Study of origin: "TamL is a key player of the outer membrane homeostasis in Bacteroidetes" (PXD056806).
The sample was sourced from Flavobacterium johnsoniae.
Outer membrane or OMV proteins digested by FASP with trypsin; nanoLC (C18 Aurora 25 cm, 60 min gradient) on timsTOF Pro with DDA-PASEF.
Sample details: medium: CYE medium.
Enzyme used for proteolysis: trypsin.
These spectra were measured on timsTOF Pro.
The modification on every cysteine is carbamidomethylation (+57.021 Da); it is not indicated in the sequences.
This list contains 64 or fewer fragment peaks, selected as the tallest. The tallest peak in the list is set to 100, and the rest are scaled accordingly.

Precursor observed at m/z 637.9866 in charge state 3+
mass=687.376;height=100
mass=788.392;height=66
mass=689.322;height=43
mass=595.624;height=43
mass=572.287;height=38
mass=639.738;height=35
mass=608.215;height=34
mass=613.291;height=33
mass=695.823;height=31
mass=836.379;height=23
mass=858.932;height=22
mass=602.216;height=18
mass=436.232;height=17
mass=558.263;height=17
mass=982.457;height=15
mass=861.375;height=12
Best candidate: GAAHVVNSMDKDAAEQIR
Assignment confidence: 0.90
Other contenders: none
Theoretical neutral mass: 1910.9269 Da
Mass error: +5.8 ppm
Share of listed intensity explained: 50%
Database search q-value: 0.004
Protein's organism: Flavobacterium johnsoniae
Cleavage: one end was not made by the enzyme
Order not shown by the fragments: G1-H4, N7-D10, K11-D12, A13-R18
Peak identities:
  436.23 b5
  613.29 b12++
  687.38 y6
  689.32 y12++
  788.39 y14++
  982.46 b10